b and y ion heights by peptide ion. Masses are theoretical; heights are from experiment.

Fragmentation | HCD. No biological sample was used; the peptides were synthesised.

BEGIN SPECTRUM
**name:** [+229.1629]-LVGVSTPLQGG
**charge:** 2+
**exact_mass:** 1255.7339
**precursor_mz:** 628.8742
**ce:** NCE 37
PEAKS
(133.061,83) (y2)
(261.119,177) (y3)
(343.254,624) (b1)
(442.323,312) (b2)
(471.256,156) (y5)
(499.344,677) (b3)
(598.413,780) (b4)
(685.445,874) (b5)
(786.492,999) (b6)
(996.629,250) (b8)
END SPECTRUM

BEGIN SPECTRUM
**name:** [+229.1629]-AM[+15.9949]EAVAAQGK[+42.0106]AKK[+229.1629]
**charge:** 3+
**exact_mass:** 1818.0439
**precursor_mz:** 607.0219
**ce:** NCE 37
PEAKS
(288.208,160) (y3^2)
(373.260,220) (y4^2)
(376.276,509) (y1)
(401.771,539) (y5^2)
(465.800,250) (y6^2)
(501.319,300) (y7^2)
(504.371,380) (y2)
(536.837,190) (y8^2)
(575.408,849) (y3)
(577.285,430) (b3)
(648.322,609) (b4)
(745.513,240) (y4)
(747.391,629) (b5)
(802.535,999) (y5)
(818.428,589) (b6)
(889.465,320) (b7)
(930.593,230) (y6)
(1001.630,180) (y7)
(1017.524,130) (b8)
(1072.668,130) (y8)
END SPECTRUM

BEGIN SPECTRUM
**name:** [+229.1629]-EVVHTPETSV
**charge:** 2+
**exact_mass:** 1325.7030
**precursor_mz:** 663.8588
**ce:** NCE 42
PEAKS
(118.086,20) (y1)
(205.118,90) (y2)
(306.166,50) (y3)
(359.213,350) (b1)
(398.232,180) (b5^2)
(446.758,30) (b6^2)
(458.281,659) (b2)
(511.279,20) (b7^2)
(532.261,60) (y5)
(557.350,999) (b3)
(694.409,260) (b4)
(795.456,70) (b5)
END SPECTRUM

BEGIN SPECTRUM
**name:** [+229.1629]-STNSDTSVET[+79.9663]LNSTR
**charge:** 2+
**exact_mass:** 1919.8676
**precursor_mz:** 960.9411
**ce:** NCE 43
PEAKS
(175.119,849) (y1)
(276.167,300) (y2)
(317.202,719) (b1)
(363.199,250) (y3)
(418.250,250) (b2)
(477.242,210) (y4)
(532.293,350) (b3)
(590.326,390) (y5)
(619.325,210) (b4)
(734.352,999) (b5)
(835.399,330) (b6)
(922.432,599) (b7)
(1021.500,250) (b8)
(1150.542,120) (b9)
END SPECTRUM

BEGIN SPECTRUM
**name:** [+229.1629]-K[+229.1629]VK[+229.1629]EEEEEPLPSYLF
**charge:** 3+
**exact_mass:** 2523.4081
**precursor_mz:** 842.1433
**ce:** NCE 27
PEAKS
(166.086,60) (y1)
(279.170,190) (y2)
(442.234,20) (y3)
(586.902,20) (b4^2)
(587.428,10) (b1)
(626.318,230) (y5)
(651.423,40) (b5^2)
(715.945,50) (b6^2)
(780.466,80) (b7^2)
(836.455,20) (y7)
(844.987,350) (b8^2)
(893.514,140) (b9^2)
(950.056,999) (b10^2)
(1042.098,230) (b12^2)
(1123.630,180) (b13^2)
(1180.172,20) (b14^2)
END SPECTRUM

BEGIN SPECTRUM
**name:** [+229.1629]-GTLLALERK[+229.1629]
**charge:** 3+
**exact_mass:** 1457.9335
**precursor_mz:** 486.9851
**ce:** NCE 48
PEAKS
(266.692,100) (y2^2)
(287.192,140) (b1)
(331.213,20) (y3^2)
(376.276,460) (y1)
(387.755,20) (y4^2)
(388.239,679) (b2)
(423.274,30) (y5^2)
(479.816,40) (y6^2)
(501.323,999) (b3)
(532.377,30) (y2)
(536.358,20) (y7^2)
(542.340,10) (b8^2)
(586.882,20) (y8^2)
(614.407,619) (b4)
(685.445,370) (b5)
(774.503,20) (y4)
(798.529,40) (b6)
(845.541,50) (y5)
(958.625,30) (y6)
END SPECTRUM